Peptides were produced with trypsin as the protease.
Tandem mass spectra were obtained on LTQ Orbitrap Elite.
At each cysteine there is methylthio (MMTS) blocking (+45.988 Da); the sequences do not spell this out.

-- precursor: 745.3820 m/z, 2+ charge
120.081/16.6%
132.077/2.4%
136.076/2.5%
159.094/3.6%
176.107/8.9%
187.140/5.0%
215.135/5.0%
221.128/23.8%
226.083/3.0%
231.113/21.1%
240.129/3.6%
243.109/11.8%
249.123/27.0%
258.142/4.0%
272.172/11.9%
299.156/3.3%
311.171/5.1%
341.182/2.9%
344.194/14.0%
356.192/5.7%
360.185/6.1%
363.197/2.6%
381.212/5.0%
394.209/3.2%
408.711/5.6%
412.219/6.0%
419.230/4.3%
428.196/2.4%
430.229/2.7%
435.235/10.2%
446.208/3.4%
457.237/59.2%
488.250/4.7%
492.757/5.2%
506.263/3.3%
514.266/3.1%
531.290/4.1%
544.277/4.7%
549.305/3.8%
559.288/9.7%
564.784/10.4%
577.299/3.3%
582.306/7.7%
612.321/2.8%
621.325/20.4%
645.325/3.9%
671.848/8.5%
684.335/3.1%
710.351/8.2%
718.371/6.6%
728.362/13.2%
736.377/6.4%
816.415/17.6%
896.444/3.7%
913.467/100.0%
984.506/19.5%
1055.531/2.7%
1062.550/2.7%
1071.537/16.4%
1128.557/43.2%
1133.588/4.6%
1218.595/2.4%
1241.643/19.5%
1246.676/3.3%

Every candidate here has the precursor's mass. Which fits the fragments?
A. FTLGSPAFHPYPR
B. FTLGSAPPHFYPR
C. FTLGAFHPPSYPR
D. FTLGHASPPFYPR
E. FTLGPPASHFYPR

Choose B, FTLGSAPPHFYPR.

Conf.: confident
Ions assigned: 120.081 imm F; 136.076 imm Y; 221.128 a2+; 231.113 b2-H2O+; 249.123 b2+; 272.172 y2+; 344.194 b3-H2O+; 408.711 y6++; 419.230 b4+; 435.235 y3+; 457.237 y7++; 488.250 b5-H2O+; 492.757 y8++; 506.263 b5+; 549.305 a6+; 559.288 b6-H2O+; 564.784 y10++; 577.299 b6+; 582.306 y4+; 612.321 y11-H2O++; 621.325 y11++; 671.848 y12++; 736.377 prec-H2O++; 816.415 y6+; 896.444 y7-NH3+; 913.467 y7+; 984.506 y8+; 1055.531 b10+; 1071.537 y9+; 1128.557 y10+; 1218.595 b11+; 1241.643 y11+